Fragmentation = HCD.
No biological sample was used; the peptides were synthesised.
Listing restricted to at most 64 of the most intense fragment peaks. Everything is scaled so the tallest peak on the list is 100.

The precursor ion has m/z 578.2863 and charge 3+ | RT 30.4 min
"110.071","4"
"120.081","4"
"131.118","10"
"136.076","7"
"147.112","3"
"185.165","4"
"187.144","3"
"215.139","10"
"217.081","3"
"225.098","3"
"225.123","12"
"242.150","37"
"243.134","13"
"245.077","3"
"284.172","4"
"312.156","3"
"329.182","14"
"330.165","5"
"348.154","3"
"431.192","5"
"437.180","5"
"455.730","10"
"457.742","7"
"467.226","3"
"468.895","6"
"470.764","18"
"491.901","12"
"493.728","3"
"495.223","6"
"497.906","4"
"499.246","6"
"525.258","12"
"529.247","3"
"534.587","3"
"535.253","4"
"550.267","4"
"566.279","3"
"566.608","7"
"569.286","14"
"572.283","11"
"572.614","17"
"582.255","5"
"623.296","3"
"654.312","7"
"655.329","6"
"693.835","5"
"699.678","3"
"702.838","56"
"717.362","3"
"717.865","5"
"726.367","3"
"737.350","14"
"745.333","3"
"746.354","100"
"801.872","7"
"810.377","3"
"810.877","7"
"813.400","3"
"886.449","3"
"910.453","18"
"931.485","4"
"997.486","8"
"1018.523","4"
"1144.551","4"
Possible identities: {"LQSPYFSPSASFHHK": "very high"}
Mods: none
Formula: C81H113N21O22
Monoisotopic mass: 1731.8369 Da
Precursor error: +0.1 ppm
Matched intensity: 66%
Backbone bonds with an ion: 12 of 14
Precursor neutral mass: 1731.837 Da
Order not shown by the fragments: S11-H13
Annotated peaks:
110.071 Imm-H
120.081 Imm-F
136.076 Imm-Y
147.112 y1
225.123 b2-NH3
242.150 b2
284.172 y2
312.156 b3-NH3
329.182 b3
348.154 int. SPY
455.730 y8++
468.895 y12+++
495.223 int. SPYF
497.906 y13+++
499.246 y9++
572.283 parent-H2O+++
572.614 parent-NH3+++
654.312 y11++
655.329 y5
693.835 y12-H2O++
702.838 y12++
726.367 y6
737.350 y13-H2O++
746.354 y13++
801.872 y14-NH3++
810.377 y14++
813.400 y7
910.453 y8
997.486 y9
1144.551 y10